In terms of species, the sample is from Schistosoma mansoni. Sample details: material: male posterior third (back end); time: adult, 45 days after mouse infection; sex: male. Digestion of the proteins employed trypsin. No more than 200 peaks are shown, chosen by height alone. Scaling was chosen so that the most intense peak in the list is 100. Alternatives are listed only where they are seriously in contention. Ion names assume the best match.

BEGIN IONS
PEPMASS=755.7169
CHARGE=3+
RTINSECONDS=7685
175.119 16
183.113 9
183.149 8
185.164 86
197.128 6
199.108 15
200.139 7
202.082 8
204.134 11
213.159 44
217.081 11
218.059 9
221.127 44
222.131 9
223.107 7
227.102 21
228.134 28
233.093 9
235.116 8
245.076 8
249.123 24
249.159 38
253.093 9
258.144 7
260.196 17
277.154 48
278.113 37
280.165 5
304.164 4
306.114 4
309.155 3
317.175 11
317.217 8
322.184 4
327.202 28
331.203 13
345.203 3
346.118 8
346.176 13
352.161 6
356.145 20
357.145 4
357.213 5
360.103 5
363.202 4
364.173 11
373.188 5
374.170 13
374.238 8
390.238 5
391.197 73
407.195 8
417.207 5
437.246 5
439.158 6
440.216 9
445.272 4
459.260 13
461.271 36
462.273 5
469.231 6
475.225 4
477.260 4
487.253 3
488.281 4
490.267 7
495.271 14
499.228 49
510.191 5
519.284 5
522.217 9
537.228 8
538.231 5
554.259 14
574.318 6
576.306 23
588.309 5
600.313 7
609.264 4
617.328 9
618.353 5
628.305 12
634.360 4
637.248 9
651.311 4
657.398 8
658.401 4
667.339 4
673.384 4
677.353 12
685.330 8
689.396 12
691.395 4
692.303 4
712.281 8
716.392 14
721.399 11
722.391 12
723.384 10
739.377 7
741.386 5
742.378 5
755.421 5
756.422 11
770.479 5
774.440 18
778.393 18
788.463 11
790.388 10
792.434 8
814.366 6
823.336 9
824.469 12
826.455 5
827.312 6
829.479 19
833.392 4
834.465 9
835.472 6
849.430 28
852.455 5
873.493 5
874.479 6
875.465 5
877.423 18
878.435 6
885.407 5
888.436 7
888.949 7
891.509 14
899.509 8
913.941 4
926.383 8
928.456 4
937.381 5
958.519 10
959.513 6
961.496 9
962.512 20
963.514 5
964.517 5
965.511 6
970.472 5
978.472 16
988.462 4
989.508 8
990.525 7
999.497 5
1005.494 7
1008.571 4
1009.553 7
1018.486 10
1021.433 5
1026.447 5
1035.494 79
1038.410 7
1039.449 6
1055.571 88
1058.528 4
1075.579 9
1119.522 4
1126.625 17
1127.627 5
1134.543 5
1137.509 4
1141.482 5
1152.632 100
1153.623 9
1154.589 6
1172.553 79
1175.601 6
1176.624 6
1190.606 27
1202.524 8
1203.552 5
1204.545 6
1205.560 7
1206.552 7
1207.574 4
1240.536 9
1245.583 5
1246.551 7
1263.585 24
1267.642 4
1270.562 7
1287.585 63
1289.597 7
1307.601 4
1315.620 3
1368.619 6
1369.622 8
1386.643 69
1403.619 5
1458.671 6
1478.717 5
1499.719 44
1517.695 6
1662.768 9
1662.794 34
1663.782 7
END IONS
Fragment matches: a2 at 185.164, b2 at 213.159, y2 at 260.196, b3 at 327.202, VDH internal at 352.161, y3-NH3 at 357.213, y3 at 374.238, LYI internal at 390.238, LNY internal at 391.197, DHGE internal at 439.158, YLY internal at 440.216, y4 at 461.271, a4 at 462.273, b4 at 490.267, NYLY internal at 554.259, y7 at 778.393, y8 at 849.430, y16 2+ at 888.436, y9 at 978.472, y10 at 1035.494, b9-H2O at 1075.579, y11 at 1172.553, y12-NH3 at 1270.562, y12 at 1287.585, y13-NH3 at 1369.622, y13 at 1386.643, y14 at 1499.719, y15 at 1662.794
Suggested sequence: VLNYLYIVDHGEATTDSNLK
Probability: 99%
PTMs: none; Precursor error: -1.6 ppm; Matched intensity: 32%; Bonds covered: 15 of 19; Measured neutral mass: 2264.129 Da